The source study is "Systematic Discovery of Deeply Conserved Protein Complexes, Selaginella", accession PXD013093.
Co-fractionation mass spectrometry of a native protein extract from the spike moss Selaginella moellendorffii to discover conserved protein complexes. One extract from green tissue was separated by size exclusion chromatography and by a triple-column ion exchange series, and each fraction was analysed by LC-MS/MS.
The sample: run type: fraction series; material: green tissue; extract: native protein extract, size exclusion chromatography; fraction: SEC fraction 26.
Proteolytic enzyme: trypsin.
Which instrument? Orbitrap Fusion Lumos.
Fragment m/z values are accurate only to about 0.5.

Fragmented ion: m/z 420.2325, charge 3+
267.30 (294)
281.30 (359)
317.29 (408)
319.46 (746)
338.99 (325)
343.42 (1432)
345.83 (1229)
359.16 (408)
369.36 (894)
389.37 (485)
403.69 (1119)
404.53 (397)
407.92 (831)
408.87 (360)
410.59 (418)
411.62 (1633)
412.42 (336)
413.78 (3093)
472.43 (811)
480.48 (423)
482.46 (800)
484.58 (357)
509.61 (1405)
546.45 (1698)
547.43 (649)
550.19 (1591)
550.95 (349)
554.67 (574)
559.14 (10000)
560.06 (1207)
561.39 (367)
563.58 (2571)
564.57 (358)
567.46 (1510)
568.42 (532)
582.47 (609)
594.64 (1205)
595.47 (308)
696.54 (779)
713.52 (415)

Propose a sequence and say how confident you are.
1. AAVKDPMQTGLK | 99%

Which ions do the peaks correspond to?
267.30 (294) [unassigned]
281.30 (359) [unassigned]
317.29 (408) [y3]
319.46 (746) [unassigned]
338.99 (325) [unassigned]
343.42 (1432) [unassigned]
345.83 (1229) [unassigned]
359.16 (408) [unassigned]
369.36 (894) [unassigned]
389.37 (485) [unassigned]
403.69 (1119) [unassigned]
404.53 (397) [unassigned]
407.92 (831) [unassigned]
408.87 (360) [unassigned]
410.59 (418) [unassigned]
411.62 (1633) [unassigned]
412.42 (336) [unassigned]
413.78 (3093) [unassigned]
472.43 (811) [unassigned]
480.48 (423) [unassigned]
482.46 (800) [unassigned]
484.58 (357) [unassigned]
509.61 (1405) [y9(2+)]
546.45 (1698) [y5]
547.43 (649) [y5 13C]
550.19 (1591) [unassigned]
550.95 (349) [unassigned]
554.67 (574) [unassigned]
559.14 (10000) [y10(2+)]
560.06 (1207) [unassigned]
561.39 (367) [unassigned]
563.58 (2571) [unassigned]
564.57 (358) [unassigned]
567.46 (1510) [unassigned]
568.42 (532) [unassigned]
582.47 (609) [b6]
594.64 (1205) [y11(2+)]
595.47 (308) [unassigned]
696.54 (779) [unassigned]
713.52 (415) [b7]